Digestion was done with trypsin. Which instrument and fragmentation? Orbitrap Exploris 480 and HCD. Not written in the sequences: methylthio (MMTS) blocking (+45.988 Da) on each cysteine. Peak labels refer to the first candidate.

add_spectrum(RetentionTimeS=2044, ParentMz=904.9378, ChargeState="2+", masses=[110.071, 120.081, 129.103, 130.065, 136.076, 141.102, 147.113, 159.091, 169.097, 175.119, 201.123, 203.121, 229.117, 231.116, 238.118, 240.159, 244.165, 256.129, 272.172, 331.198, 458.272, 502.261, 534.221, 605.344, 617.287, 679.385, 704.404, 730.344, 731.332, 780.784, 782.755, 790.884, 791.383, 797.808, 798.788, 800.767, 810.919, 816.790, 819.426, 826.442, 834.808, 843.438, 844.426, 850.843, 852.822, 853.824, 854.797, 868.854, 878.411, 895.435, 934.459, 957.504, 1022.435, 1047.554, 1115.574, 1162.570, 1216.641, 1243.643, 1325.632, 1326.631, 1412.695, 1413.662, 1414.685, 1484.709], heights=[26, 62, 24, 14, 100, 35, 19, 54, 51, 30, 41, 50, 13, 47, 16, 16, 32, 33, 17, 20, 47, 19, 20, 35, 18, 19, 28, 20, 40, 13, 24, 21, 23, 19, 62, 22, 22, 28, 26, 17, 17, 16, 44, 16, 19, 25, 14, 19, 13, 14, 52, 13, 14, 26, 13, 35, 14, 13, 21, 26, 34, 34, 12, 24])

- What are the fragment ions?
  175.119 → y1 +R
458.272 → y4 +PSV
605.344 → y5 +F
704.404 → y6 +V
819.426 → y7 +D
934.459 → y8 +D
1047.554 → y9 +L
1162.570 → y10 +D
1325.632 → y11 +Y
790.884 → y14^2 +PAS
229.117 → b2 +DL
201.123 → a2
238.118 → internal-PAS-H2O
256.129 → internal-PAS
534.221 → internal-PASYD
120.081 → Imm-F
136.076 → Imm-Y
791.383 → y14^2+i
1326.631 → y11+i

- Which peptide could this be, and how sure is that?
  DLPASYDLDDVFPSVR [99%]

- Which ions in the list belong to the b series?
  b2.